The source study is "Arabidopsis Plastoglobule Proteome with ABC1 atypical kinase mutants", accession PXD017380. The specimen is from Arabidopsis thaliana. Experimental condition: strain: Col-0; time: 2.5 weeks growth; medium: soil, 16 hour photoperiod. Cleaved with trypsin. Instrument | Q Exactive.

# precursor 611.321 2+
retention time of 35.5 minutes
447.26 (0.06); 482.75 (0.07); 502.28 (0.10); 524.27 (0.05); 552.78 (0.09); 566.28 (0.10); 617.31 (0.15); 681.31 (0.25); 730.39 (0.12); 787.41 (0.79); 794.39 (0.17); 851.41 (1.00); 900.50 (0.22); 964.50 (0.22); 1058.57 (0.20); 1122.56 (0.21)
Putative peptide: VGTLGLDMM[+15.9949]LR (prob. 50%); alternatively VGTLGLDM[+15.9949]MLR (prob. 50%)
Same sequence; the site is what is uncertain.
Measured neutral mass: 1220.627 Da
Peak labels (top candidate):
447.26 (0.06) (unknown); 482.75 (0.07) (y8^2+); 502.28 (0.10) (y4-64); 524.27 (0.05) (y9-18^2+); 552.78 (0.09) (y10-18^2+); 566.28 (0.10) (y4); 617.31 (0.15) (y5-64); 681.31 (0.25) (y5); 730.39 (0.12) (y6-64); 787.41 (0.79) (y7-64); 794.39 (0.17) (y6); 851.41 (1.00) (y7); 900.50 (0.22) (y8-64); 964.50 (0.22) (y8); 1058.57 (0.20) (y10-64); 1122.56 (0.21) (y10)